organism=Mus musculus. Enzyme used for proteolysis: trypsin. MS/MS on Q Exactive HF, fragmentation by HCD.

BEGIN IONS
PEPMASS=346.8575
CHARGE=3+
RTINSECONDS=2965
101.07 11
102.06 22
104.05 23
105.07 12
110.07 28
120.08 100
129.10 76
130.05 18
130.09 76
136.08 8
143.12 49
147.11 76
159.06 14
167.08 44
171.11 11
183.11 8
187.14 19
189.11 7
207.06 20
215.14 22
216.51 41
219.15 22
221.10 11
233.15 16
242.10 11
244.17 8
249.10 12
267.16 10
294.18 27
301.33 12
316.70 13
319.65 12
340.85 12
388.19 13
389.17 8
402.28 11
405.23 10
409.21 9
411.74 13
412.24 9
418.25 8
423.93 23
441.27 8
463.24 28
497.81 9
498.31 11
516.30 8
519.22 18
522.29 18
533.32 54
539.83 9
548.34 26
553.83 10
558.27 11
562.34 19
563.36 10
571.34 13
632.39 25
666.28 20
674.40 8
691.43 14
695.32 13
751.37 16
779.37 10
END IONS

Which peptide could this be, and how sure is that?
QMFVMRVK
Confidence: secure, 99%

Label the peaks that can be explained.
{"101.07": "a1", "104.05": "imm. M", "120.08": "imm. F", "129.10": "y1-H2O", "130.09": "y1-NH3", "147.11": "y1", "242.10": "b2-H2O", "267.16": "y4^2", "316.70": "y5^2", "340.85": "p-H2O^3", "388.19": "b6-H2O^2", "389.17": "b3-H2O", "402.28": "y3", "516.30": "y4-NH3", "533.32": "y4", "632.39": "y5"}

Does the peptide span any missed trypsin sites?
The chain stayed uncut after R6, which makes 1.

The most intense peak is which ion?
m/z 120.08 represents imm. F, namely the immonium ion of phenylalanine.